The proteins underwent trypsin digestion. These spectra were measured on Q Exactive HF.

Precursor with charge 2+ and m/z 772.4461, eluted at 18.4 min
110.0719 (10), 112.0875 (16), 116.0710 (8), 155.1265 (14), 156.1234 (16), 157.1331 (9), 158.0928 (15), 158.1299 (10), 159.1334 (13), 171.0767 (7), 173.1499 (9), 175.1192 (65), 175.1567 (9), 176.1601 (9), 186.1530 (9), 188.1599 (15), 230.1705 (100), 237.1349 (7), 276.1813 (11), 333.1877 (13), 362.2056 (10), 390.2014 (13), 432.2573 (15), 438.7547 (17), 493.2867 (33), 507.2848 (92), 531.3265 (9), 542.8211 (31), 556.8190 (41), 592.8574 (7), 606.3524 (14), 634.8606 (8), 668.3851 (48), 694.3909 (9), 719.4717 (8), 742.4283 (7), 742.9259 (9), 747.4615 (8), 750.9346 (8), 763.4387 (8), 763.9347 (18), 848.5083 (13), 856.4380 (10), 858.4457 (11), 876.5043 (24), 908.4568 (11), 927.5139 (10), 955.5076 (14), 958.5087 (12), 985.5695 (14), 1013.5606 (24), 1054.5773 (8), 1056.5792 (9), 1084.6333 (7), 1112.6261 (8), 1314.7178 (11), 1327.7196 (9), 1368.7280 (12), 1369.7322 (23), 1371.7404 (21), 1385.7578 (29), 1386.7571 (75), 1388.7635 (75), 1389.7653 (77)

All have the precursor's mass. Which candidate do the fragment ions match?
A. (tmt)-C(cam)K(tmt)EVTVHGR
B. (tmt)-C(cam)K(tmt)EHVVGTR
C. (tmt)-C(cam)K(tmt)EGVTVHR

(tmt)-C(cam)K(tmt)EHVVGTR, listed as B. Matched b and y ions stand at 5 for A, 14 for B and 5 for C.

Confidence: near certain, 99%
Ions assigned: y1 (175.12), y3 (333.19), y4 (432.26), y5 (531.33), y6 (668.39), b1 (390.20), b2 (747.46), b3 (876.50), b4 (1013.56), b4^2 (507.28), b5 (1112.63), b5^2 (556.82), b6^2 (606.35), b7^2 (634.86), y1-17 (158.09), a1 (362.21), a2 (719.47), a3 (848.51), a4 (985.57), a5 (1084.63), prec-18^2 (763.44), prec-17^2 (763.93), imm(H) (110.07), imm(R-17) (112.09), intact tag (230.17)